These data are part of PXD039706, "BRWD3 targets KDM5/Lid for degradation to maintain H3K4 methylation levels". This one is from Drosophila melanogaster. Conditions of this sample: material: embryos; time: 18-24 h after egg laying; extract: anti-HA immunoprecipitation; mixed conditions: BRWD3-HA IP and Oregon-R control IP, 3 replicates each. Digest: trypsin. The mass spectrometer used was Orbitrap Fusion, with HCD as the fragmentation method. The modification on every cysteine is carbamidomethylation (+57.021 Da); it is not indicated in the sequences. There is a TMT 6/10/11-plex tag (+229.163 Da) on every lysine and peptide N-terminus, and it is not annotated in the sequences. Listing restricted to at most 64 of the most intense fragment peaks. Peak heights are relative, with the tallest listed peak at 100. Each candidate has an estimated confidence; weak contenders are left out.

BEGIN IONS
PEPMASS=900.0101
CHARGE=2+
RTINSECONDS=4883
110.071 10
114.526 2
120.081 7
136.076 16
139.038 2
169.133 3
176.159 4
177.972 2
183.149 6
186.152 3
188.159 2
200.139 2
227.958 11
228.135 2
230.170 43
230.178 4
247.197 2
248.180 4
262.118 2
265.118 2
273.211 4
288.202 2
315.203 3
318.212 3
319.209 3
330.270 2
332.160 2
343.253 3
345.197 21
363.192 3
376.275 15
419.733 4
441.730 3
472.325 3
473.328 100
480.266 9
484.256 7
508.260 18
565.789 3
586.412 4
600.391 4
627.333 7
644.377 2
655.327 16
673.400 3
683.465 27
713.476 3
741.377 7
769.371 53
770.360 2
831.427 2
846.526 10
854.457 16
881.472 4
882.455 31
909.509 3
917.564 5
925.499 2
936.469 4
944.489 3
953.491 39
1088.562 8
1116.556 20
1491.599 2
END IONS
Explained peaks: y1 at 376.28 | y2 at 473.33 | y3 at 586.41 | y4 at 683.47 | y5 at 846.53 | y6 at 917.56 | b1 at 345.20 | b2 at 508.26 | b3 at 655.33 | b4 at 769.37 | b5 at 882.46 | b6 at 953.49 | b7 at 1116.56 | b6-NH3 at 936.47 | a2 at 480.27 | a3 at 627.33 | a4 at 741.38 | a5 at 854.46 | a6 at 925.50 | a7 at 1088.56 | internal NI-CO at 200.14 | internal NI at 228.14 | internal FN at 262.12 | internal AYP at 332.16 | imm. F at 120.08 | imm. Y at 136.08 | whole tag at 230.17
Match: DYFNIAYPLPK 99%
Theoretical neutral mass: 1798.0071 Da
Backbone bonds with an ion: 10 of 10
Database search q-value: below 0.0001
Measured neutral mass: 1798.006 Da